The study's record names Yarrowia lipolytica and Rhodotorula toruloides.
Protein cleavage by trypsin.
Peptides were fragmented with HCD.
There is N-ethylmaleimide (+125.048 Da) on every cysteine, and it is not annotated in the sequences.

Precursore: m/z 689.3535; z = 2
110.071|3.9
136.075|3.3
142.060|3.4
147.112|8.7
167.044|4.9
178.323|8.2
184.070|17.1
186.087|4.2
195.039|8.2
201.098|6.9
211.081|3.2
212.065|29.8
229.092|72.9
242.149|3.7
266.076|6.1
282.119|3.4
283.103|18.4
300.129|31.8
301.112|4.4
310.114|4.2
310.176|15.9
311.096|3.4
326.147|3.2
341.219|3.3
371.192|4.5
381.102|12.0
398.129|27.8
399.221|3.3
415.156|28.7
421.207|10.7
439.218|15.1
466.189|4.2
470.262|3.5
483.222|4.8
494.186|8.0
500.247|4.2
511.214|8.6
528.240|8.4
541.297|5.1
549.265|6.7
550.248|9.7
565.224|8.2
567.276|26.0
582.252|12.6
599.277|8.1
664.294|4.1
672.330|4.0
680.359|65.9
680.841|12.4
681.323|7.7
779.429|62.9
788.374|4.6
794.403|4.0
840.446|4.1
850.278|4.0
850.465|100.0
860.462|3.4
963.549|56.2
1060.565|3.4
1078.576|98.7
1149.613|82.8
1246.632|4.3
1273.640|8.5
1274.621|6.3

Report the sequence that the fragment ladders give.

The precursor, m/z 689.3535 with charge state 2+, has neutral mass 1376.692 Da.

y ladder, starting at 19.018 for water plus a proton, read from the C-terminus:
y1 147.112: +128.094 = K
y2 310.176: +163.064 = Y
y3 439.218: +129.042 = E
y4 567.276: +128.058 = Q
y5 680.359: +113.083 = L/I
y6 779.429: +99.070 = V
y7 850.465: +71.036 = A
y8 963.549: +113.084 = L/I
y9 1078.576: +115.027 = D
y10 1149.613: +71.037 = A
The whole peptide (MH+) lies 228.09 above the last y ion, matching maybe M + P, or N + N; order not shown

The b series goes from the N-terminus, and its starting value is a proton (1.007):
b2 229.092: +228.085 = maybe M + P, or N + N; order not shown
b3 300.129: +71.037 = A
b4 415.156: +115.027 = D
b5 528.240: +113.084 = L/I
b6 599.277: +71.037 = A

Putting the steps together: {228.085}ADLAVLQEYK. This is not a full sequence. Leu and Ile weigh the same, so both are written L.

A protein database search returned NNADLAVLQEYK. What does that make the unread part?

228.085 = NN (calculated 228.086)
Its calculated mass is 1376.694 Da, and the precursor gives 1376.692.

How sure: confident
Assignments:
y1 147.112
y2 310.176
y3 439.218
y4 567.276
y5 680.359
y6 779.429
y7 850.465
y8 963.549
y9 1078.576
y10 1149.613
b2 229.092
b3 300.129
b4 415.156
b5 528.240
b6 599.277
y3-H2O 421.207
y4-H2O 549.265
y4-NH3 550.248
y9-H2O 1060.565
y11-NH3 1246.632
b2-H2O 211.081
b2-NH3 212.065
b3-H2O 282.119
b3-NH3 283.103
b4-NH3 398.129
b5-NH3 511.214
b6-NH3 582.252
b7-NH3 681.323
b8-NH3 794.403
a2 201.098
a5 500.247
p-NH3^2+ 680.841
internal-NA 186.087
internal-LQ 242.149
internal-NAD 301.112
internal-VLQ 341.219
internal-LQE 371.192
internal-DLAV 399.221
internal-VLQE 470.262
imm(Y) 136.075